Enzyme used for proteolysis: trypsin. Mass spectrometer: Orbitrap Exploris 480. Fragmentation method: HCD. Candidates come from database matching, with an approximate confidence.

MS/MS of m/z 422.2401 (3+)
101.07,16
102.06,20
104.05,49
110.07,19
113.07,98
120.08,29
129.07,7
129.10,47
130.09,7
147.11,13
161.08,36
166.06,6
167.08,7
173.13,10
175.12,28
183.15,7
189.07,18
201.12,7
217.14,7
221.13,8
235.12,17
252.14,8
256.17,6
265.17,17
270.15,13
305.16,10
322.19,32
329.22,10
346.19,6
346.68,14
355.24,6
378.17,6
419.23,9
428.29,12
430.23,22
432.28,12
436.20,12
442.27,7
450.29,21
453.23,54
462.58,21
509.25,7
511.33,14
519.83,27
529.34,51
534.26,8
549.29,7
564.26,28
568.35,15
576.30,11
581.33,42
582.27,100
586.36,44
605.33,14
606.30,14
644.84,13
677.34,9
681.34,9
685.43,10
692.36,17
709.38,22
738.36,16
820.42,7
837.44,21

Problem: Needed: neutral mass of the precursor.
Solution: 1263.698 Da = 3 × (m/z − 1.00728).

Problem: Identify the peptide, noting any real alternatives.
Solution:
  VKTFEMPTAIK: 99%

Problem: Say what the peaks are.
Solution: 529.34 y5 | 104.05 M immonium | 129.10 y1-H2O | 120.08 F immonium | 102.06 E immonium | 265.17 y5^2 | 511.33 y5-H2O | 605.33 b5 | 147.11 y1 | 432.28 y4 | 329.22 b3 | 130.09 y1-NH3 | 256.17 y5-H2O^2
Further peaks fit a co-eluting peptide: GMLPHNSLGAQMFRK [z=4] - 189.07 b2 | 450.29 y3 | 581.33 y4 | 709.38 y5 | 837.44 y7